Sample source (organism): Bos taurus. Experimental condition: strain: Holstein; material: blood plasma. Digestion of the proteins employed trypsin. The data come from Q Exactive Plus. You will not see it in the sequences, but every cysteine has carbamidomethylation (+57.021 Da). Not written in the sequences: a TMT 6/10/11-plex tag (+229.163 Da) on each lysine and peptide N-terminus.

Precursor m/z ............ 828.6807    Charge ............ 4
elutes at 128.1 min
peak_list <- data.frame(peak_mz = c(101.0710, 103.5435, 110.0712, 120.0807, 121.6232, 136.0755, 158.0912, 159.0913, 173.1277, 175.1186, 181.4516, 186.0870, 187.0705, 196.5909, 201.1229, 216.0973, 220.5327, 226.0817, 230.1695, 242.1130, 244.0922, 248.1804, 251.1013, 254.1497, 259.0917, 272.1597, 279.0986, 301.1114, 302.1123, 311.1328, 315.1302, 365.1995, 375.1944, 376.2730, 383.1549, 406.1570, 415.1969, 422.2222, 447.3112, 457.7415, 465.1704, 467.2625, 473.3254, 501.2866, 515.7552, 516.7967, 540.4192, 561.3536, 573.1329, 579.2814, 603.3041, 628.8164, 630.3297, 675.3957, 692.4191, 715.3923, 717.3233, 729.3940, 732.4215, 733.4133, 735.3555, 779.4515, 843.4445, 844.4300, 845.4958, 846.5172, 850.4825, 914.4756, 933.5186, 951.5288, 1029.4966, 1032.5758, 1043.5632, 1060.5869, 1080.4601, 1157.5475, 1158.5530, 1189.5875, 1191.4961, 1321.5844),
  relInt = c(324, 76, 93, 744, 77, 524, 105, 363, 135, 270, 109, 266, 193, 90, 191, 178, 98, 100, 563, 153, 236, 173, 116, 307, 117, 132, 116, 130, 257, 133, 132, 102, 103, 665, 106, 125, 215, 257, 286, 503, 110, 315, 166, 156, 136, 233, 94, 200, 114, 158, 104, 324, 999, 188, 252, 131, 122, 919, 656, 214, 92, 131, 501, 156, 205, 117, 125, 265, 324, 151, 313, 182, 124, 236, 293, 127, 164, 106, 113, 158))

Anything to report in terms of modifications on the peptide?
No, none to report.

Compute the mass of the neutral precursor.
3310.694 Da, i.e. (m/z − 1.00728) × 4.

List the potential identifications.
AEAEVNADQVATVIWDYFSQLGNNAK
Estimated confidence: secure
Alternative assignments: none

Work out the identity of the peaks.
b4+ (630.33), b5+ (729.39), F immonium (120.08), y1+ (376.27), y5+ (732.42), whole tag (230.17), Y immonium (136.08), b6+ (843.44), W immonium (159.09), Q immonium (101.07), b8+ (1029.50), internal VAT-H2O (254.15), y2+ (447.31), internal NA (186.09), b7+ (914.48), internal WD (302.11), internal DQ (244.09), y8+ (1060.59), internal IWD (415.20), y6+ (845.50), y3+ (561.35), internal AD (187.07), internal TV (201.12), y4+ (675.40), internal SQ (216.10), b9+ isotope (1158.55), b3+ (501.29), internal TV-CO (173.13), internal ADQ (315.13), internal VAT (272.16), y5-NH3+ (715.39), internal NAD (301.11), b9+ (1157.55), y8-NH3+ (1043.56), internal DY-CO (251.10), internal DY (279.10), internal NA-CO (158.09)

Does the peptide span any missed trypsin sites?
Zero.

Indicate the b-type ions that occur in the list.
b3, b4, b5, b6, b7, b8 and b9.